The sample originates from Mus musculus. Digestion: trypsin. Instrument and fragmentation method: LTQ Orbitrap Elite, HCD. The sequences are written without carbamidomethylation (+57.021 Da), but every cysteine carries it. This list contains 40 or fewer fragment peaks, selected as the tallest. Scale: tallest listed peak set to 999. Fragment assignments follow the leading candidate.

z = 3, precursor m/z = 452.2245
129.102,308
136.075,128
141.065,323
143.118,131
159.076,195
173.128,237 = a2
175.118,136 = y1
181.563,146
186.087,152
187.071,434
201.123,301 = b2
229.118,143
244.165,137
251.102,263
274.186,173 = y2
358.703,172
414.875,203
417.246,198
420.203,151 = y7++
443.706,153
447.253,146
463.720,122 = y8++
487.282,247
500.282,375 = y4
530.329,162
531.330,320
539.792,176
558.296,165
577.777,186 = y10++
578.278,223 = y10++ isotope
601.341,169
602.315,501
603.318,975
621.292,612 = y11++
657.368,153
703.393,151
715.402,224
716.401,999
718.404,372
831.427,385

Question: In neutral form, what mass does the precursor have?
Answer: Take the m/z, subtract 1.00728, multiply what remains by 3, and you get 1353.652 Da.

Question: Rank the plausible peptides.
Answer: LSDLSHSDPEVR
Match confidence: 99%
Runners-up: nothing close

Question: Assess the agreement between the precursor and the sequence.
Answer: Calc. m/z 452.2248, error -0.6 ppm.

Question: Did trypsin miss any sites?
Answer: Missed sites: 0.

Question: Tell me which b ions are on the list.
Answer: b2.

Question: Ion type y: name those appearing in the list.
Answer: y1, y2, y4, y7, y8, y10 and y11.